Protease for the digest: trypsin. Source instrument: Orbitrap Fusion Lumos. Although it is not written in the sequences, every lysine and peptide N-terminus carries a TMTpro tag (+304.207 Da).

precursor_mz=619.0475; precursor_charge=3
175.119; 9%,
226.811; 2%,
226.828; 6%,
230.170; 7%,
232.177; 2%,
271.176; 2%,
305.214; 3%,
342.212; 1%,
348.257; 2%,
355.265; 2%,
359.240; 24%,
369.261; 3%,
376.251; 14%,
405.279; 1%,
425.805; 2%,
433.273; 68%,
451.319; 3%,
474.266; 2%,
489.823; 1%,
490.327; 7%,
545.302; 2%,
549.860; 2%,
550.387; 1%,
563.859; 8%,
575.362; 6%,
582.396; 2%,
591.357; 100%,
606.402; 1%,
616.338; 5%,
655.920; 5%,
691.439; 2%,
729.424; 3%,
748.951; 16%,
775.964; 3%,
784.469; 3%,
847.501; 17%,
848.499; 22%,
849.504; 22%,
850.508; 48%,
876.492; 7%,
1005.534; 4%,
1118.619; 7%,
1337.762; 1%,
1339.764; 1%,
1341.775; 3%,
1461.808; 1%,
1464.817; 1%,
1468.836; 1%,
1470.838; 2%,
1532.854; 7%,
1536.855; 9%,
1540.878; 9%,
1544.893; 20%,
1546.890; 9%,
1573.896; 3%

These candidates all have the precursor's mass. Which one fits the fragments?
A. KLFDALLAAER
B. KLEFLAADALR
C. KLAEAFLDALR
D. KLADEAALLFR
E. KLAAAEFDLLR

Choose B, KLEFLAADALR.

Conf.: confident, 99%
Assigned peaks: 175.119: y1 +R, 359.240: y3 +AL, 474.266: y4 +D, 545.302: y5 +A, 616.338: y6 +A, 729.424: y7 +L, 876.492: y8 +F, 1005.534: y9 +E, 1118.619: y10 +L, 369.261: b1++ +K, 425.805: b2++ +L, 490.327: b3++ +E, 563.859: b4++ +F, 655.920: b6++ +LA, 691.439: b7++ +A, 748.951: b8++ +D, 784.469: b9++ +A, 271.176: y2-NH3, 342.212: y3-NH3, 775.964: b9-NH3++, 305.214: cleaved tag